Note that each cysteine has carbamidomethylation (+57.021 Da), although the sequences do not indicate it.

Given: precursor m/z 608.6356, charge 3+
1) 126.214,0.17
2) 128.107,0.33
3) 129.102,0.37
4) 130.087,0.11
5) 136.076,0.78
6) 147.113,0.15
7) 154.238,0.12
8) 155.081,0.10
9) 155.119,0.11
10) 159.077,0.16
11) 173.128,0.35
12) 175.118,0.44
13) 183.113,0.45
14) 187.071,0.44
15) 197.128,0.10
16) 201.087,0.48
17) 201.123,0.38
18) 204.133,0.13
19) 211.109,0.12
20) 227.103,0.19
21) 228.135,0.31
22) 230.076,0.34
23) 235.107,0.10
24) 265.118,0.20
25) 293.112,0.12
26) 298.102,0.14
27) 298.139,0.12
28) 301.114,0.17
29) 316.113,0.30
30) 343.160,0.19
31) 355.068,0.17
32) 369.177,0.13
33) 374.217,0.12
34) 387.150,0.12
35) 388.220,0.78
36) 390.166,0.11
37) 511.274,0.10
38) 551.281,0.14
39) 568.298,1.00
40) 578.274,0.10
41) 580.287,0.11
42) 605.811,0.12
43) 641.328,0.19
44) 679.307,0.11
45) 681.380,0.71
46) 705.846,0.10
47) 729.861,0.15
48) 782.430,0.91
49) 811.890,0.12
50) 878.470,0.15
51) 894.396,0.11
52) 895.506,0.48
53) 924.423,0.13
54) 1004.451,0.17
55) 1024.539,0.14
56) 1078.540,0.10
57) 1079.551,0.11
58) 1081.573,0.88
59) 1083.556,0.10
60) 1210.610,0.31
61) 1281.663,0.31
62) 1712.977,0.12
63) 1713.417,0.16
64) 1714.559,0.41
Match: INDAEAEGELTLGHQAR
Posterior probability: 99%
PTMs: none
Calculated monoisotopic mass: 1822.8810 Da
Bond coverage: 14 of 16
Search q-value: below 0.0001
Measured neutral mass: 1822.885 Da
What each peak is: 159.077 -> int. DA-CO, 175.118 -> y(1), 187.071 -> int. DA, 201.087 -> int. AE, 211.109 -> b(2)-NH3, 228.135 -> b(2), 230.076 -> int. ND, 298.102 -> int. DAE-H2O, 301.114 -> int. NDA, 316.113 -> int. DAE, 343.160 -> b(3), 374.217 -> y(3), 387.150 -> int. DAEA, 511.274 -> y(4), 568.298 -> y(5), 605.811 -> y(11)++, 641.328 -> y(12)++, 681.380 -> y(6), 705.846 -> y(13)++, 782.430 -> y(7), 878.470 -> y(8)-NH3, 895.506 -> y(8), 1024.539 -> y(9), 1081.573 -> y(10), 1210.610 -> y(11), 1281.663 -> y(12)

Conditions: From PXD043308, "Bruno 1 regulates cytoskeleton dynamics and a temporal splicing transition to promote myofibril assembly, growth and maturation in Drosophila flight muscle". Origin (species): Drosophila melanogaster. Sample details: material: flight muscle. Proteins were digested with trypsin. MS2 spectra: HCD, acquired on Q Exactive HF.